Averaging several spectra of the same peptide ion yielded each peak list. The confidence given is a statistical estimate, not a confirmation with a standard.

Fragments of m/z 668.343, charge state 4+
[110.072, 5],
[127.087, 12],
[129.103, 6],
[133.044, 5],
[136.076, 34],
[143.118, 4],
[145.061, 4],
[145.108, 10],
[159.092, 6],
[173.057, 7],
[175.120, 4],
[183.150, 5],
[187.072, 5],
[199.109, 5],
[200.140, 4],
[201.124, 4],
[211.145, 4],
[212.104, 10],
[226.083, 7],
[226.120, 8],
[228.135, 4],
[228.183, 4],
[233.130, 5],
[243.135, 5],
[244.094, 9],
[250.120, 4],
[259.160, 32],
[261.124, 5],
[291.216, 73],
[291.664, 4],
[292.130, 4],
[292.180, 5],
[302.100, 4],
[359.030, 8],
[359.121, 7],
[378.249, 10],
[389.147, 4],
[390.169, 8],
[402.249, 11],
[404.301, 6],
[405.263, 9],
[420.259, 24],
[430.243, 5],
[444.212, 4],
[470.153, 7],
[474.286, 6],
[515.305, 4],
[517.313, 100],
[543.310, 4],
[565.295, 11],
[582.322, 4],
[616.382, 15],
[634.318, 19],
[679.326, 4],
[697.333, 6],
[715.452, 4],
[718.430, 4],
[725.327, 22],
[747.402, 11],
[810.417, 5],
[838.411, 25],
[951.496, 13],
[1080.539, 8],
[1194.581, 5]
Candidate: (+144.10)-FLC(+57.02)C(+57.02)LLENYQNGEGIVVPEK(+144.10)
Reliability: 99%
PTMs: an iTRAQ 4-plex tag on the N-terminus, carbamidomethylation on C3, carbamidomethylation on C4 and an iTRAQ 4-plex tag on K20
Intensity explained: 66%
Order taken from the database: Y9-I15
Labelled peaks:
517.313  y_3
291.216  y_1
136.076  imm(Y)
259.160  y_3^2
838.411  b_5
420.259  y_2
725.327  b_4
616.382  y_4
951.496  b_6
565.295  b_3
402.249  y_2-18
145.108  whole tag
405.263  b_2
244.094  internal-EN
1080.539  b_7
226.083  internal-EN-18
697.333  a_4
133.044  imm(C(cam))
292.180  b_1
187.072  internal-GE
1194.581  b_8
810.417  a_5
243.135  internal-LE
715.452  y_5
292.130  internal-YQ

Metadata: Organism: Plasmodium falciparum. Ions fragmented via HCD.